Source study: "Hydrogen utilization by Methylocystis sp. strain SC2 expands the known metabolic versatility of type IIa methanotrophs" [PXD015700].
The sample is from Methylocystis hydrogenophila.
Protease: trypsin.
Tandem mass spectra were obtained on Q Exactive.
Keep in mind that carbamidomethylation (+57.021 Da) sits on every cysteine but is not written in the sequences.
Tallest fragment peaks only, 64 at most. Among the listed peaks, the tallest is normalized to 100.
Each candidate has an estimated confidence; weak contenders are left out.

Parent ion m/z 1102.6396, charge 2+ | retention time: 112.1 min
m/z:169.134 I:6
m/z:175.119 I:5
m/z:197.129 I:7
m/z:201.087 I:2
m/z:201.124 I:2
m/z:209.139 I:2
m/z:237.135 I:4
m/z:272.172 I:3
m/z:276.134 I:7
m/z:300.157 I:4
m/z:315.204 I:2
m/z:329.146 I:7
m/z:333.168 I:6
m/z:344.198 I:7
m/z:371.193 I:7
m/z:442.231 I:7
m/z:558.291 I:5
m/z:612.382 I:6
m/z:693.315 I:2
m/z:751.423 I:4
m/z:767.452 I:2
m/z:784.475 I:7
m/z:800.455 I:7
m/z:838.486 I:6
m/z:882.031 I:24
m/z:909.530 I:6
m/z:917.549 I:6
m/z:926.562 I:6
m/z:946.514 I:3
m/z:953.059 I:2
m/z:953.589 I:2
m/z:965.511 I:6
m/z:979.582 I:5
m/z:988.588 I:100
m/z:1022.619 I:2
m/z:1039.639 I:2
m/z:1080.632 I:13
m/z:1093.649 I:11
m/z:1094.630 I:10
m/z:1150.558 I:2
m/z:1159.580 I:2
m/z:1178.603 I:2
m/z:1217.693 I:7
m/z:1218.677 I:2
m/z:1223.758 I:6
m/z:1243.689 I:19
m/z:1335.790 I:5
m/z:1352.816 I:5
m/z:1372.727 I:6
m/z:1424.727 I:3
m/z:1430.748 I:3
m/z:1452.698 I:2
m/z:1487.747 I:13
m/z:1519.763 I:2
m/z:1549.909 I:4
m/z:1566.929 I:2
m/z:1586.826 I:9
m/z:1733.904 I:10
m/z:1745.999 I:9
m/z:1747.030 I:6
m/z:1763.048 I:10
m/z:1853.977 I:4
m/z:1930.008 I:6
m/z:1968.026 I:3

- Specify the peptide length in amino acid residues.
  A total of 22 residues.

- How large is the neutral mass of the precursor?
  2203.265 Da, calculated as (m/z − 1.00728) × 2.

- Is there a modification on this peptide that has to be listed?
  Negative.

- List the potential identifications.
  LDAAAPVTIEALLAAGVVTRPR (confidence 0.98)

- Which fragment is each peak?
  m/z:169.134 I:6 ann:int(PV-CO)
m/z:175.119 I:5 ann:y1
m/z:197.129 I:7 ann:int(PV)
m/z:201.087 I:2 ann:int(EA)
m/z:201.124 I:2 ann:a2
m/z:209.139 I:2 ann:unassigned
m/z:237.135 I:4 ann:unassigned
m/z:272.172 I:3 ann:y2
m/z:276.134 I:7 ann:unassigned
m/z:300.157 I:4 ann:b3
m/z:315.204 I:2 ann:unassigned
m/z:329.146 I:7 ann:int(DAAA)
m/z:333.168 I:6 ann:unassigned
m/z:344.198 I:7 ann:unassigned
m/z:371.193 I:7 ann:b4
m/z:442.231 I:7 ann:b5
m/z:558.291 I:5 ann:unassigned
m/z:612.382 I:6 ann:y12++
m/z:693.315 I:2 ann:unassigned
m/z:751.423 I:4 ann:unassigned
m/z:767.452 I:2 ann:y7-NH3
m/z:784.475 I:7 ann:y7
m/z:800.455 I:7 ann:unassigned
m/z:838.486 I:6 ann:y8-NH3
m/z:882.031 I:24 ann:y17++
m/z:909.530 I:6 ann:y9-NH3
m/z:917.549 I:6 ann:y18++
m/z:926.562 I:6 ann:y9
m/z:946.514 I:3 ann:unassigned
m/z:953.059 I:2 ann:y19++
m/z:953.589 I:2 ann:unassigned
m/z:965.511 I:6 ann:unassigned
m/z:979.582 I:5 ann:y20-H2O++
m/z:988.588 I:100 ann:y20++
m/z:1022.619 I:2 ann:y10-NH3
m/z:1039.639 I:2 ann:y10
m/z:1080.632 I:13 ann:unassigned
m/z:1093.649 I:11 ann:unassigned
m/z:1094.630 I:10 ann:unassigned
m/z:1150.558 I:2 ann:unassigned
m/z:1159.580 I:2 ann:unassigned
m/z:1178.603 I:2 ann:unassigned
m/z:1217.693 I:7 ann:unassigned
m/z:1218.677 I:2 ann:unassigned
m/z:1223.758 I:6 ann:y12
m/z:1243.689 I:19 ann:unassigned
m/z:1335.790 I:5 ann:unassigned
m/z:1352.816 I:5 ann:y13
m/z:1372.727 I:6 ann:unassigned
m/z:1424.727 I:3 ann:unassigned
m/z:1430.748 I:3 ann:unassigned
m/z:1452.698 I:2 ann:unassigned
m/z:1487.747 I:13 ann:unassigned
m/z:1519.763 I:2 ann:unassigned
m/z:1549.909 I:4 ann:y15-NH3
m/z:1566.929 I:2 ann:y15
m/z:1586.826 I:9 ann:unassigned
m/z:1733.904 I:10 ann:unassigned
m/z:1745.999 I:9 ann:unassigned
m/z:1747.030 I:6 ann:unassigned
m/z:1763.048 I:10 ann:y17
m/z:1853.977 I:4 ann:unassigned
m/z:1930.008 I:6 ann:unassigned
m/z:1968.026 I:3 ann:unassigned
Probable second peptide in the scan: FQPVFVDEPTVEDTISILR/2 at m/z 1103.07, with b2 276.134, y11 1243.689, y12 1372.727, y14 1586.826, y15 1733.904, y17 1930.008